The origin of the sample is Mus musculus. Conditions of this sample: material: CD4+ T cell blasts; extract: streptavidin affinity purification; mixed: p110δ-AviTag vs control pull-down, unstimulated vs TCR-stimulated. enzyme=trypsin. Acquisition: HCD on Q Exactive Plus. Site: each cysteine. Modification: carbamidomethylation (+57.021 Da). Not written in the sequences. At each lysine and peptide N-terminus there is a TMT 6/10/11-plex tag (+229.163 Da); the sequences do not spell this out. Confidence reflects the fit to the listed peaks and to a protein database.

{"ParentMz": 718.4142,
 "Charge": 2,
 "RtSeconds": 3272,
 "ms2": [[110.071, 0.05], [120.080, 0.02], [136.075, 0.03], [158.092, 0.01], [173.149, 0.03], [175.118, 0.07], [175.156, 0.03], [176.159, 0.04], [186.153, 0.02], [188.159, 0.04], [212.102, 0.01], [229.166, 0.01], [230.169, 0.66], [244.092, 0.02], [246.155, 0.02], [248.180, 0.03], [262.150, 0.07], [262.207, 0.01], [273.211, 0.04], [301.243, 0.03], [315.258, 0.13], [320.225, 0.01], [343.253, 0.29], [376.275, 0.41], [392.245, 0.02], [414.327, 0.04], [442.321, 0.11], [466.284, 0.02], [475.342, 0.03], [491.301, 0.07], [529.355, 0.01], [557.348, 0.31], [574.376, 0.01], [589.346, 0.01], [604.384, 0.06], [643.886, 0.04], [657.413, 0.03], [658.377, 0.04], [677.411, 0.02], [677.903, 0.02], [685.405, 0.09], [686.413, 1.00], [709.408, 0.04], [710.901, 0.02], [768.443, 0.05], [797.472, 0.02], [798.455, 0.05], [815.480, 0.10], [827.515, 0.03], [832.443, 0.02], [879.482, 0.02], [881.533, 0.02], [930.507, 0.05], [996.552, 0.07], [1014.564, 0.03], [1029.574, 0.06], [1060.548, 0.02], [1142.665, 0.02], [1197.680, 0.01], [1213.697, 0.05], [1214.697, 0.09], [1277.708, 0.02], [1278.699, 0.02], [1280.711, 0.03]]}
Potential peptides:
* LVDQM[+15.9949]IDK | 99%
Mods: oxidation on M5 | Molecular formula: C57[13C]8H112N12[15N]2O19S | Share of listed intensity explained: 75% | Bond coverage: 7 of 7 | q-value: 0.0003 | Source protein: Protein diaphanous homolog 1 (Diaph1, O08808) | Position in protein: 455-462 | Species: Mus musculus | Measured neutral mass: 1434.814 Da
Annotated peaks: 230.169 -> cleaved tag, 315.258 -> a1, 343.253 -> b1, 376.275 -> y1, 414.327 -> a2, 442.321 -> b2, 491.301 -> y2, 529.355 -> a3, 557.348 -> b3, 604.384 -> y3, 657.413 -> a4, 685.405 -> b4, 686.413 -> parent-CH4SO^2+, 709.408 -> parent-H2O^2+, 768.443 -> b5-CH4SO, 815.480 -> y5-CH4SO, 832.443 -> b5, 879.482 -> y5, 930.507 -> y6-CH4SO, 996.552 -> b7-CH4SO, 1029.574 -> y7-CH4SO, 1060.548 -> b7